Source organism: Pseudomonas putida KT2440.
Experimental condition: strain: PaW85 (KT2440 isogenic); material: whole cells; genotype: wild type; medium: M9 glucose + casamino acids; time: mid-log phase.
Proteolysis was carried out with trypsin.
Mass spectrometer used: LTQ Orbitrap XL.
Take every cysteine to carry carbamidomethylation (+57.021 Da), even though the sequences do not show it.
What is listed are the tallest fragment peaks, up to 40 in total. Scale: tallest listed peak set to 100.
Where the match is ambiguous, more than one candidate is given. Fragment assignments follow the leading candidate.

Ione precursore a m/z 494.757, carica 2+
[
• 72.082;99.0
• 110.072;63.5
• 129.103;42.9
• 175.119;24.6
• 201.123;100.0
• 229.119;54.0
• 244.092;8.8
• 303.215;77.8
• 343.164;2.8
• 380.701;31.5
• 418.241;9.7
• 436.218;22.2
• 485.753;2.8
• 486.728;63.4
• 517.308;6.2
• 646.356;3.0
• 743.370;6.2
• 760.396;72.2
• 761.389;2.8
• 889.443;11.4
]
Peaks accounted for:
  201.123 a2
  72.082 imm(V)
  303.215 y2
  760.396 y6
  229.119 b2
  380.701 y6^2
  175.119 y1
  436.218 y7-H2O^2
  889.443 y7
  418.241 y3
  244.092 EN internal
  517.308 y4
  743.370 y6-NH3
  646.356 y5
  485.753 precursor-H2O^2
  343.164 b3
Likeliest peptide: VENEVN[Deamidated]KR [secure]
Modifications: deamidation on N6
Chemical formula: C40H69N13O16
Calculated mass: 987.4985 Da
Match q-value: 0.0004
Protein match: Trigger factor (tig, Q88KJ1)
Location: 24-31
Taxon: Pseudomonas putida
Precursor neutral mass: 987.499 Da